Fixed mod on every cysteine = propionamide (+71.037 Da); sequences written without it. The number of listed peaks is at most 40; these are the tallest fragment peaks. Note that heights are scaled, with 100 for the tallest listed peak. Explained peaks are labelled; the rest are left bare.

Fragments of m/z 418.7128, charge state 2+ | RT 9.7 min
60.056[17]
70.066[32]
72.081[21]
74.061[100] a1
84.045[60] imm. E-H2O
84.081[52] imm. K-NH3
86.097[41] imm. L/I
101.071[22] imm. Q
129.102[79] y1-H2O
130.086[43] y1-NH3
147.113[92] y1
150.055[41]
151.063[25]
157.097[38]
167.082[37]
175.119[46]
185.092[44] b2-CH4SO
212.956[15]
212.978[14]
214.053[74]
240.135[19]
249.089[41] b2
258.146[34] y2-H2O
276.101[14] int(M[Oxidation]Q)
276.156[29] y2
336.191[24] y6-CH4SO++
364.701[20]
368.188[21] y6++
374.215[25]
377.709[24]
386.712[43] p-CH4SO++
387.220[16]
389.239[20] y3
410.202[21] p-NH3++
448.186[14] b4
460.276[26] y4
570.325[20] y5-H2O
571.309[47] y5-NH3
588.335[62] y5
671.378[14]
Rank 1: TM[Oxidation]QALEK
Chance of being right: 99%
Modifications: oxidation on M2
Calculated monoisotopic mass: 835.4110 Da
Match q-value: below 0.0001
Neutral mass: 835.411 Da
Stretches of unproven order: none

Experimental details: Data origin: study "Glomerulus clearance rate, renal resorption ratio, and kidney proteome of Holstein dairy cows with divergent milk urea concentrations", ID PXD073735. The origin of the sample is Bos taurus. Sample conditions: strain: German Holstein; material: kidney cortex and medulla; medium: total mixed ration, 15% crude protein. Proteins were subjected to digestion with trypsin. Instrument used: Q Exactive HF.